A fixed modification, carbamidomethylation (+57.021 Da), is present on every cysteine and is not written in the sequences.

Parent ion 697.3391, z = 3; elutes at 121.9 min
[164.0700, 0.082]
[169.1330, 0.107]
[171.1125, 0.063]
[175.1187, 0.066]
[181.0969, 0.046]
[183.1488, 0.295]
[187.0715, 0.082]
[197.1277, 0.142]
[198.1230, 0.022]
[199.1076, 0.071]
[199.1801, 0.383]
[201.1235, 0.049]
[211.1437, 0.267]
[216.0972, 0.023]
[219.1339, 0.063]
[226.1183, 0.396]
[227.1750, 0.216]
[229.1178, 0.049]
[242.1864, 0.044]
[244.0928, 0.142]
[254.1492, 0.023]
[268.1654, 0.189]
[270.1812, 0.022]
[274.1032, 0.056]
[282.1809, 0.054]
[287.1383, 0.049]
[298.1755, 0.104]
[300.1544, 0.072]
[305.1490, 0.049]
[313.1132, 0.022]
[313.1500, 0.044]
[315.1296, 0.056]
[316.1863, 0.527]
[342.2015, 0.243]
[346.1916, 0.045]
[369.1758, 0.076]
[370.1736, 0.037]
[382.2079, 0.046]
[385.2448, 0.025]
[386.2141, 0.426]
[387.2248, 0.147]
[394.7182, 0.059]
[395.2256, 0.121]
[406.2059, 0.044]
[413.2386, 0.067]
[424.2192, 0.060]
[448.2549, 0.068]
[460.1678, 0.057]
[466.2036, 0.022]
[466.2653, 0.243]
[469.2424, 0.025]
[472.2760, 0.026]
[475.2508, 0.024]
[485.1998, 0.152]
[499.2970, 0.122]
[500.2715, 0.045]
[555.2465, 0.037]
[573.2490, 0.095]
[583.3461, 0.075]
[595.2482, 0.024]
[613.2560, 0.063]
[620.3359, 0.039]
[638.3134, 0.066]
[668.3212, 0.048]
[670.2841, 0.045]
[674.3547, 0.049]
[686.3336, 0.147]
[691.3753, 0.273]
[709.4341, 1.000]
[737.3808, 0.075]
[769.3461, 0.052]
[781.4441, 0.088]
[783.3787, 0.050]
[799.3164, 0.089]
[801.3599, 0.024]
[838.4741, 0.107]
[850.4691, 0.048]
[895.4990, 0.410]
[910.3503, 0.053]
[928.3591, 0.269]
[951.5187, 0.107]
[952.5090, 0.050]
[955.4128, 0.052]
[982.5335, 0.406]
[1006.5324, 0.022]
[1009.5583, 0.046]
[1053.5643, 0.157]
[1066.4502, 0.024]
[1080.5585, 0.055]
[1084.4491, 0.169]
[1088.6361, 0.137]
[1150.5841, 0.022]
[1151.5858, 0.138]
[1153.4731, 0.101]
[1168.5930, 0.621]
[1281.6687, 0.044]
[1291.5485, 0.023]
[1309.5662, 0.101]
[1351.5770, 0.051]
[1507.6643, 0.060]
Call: GVPQSGDGAGEEPQPTPVAPLS 90%
Mods: none | Calculated mass: 2088.9964 Da | Error: -0.4 ppm | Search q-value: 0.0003 | Observed mass: 2088.995 Da | Order not shown by the fragments: G1-P3, G6-A9, G10-E11, P13-Q14, P15-T16, P17-V18, L21-S22
Fragment annotation:
201.1235,y2-H2O
219.1339,y2
254.1492,b3
298.1755,y3-H2O
316.1863,y3
382.2079,b4
387.2248,y4
469.2424,b5
583.3461,y6
769.3461,b9
781.4441,y8
955.4128,b11
1066.4502,b12-H2O
1084.4491,b12
1291.5485,b14-H2O
1309.5662,b14
1507.6643,b16
Likely co-fragmented peptide: ILDASGEPILPNR, 2+, precursor 697.88. Ions: y1 175.1187, b2 227.1750, b3 342.2015, y3 386.2141, b4 413.2386, y4 499.2970, b5 500.2715, b7 686.3336, y6 709.4341, y7 838.4741, y8 895.4990, y9 982.5335, b10 1009.5583, y10 1053.5643, y11 1168.5930

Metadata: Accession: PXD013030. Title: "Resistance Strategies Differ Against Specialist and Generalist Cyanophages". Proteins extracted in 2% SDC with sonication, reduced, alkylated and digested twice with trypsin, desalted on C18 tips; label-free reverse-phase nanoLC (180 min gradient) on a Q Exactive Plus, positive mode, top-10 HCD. Recorded for this sample: organism: Synechococcus; treatment: cyanophage infection. Peptides were generated by digestion with trypsin. Fragmentation mode: HCD.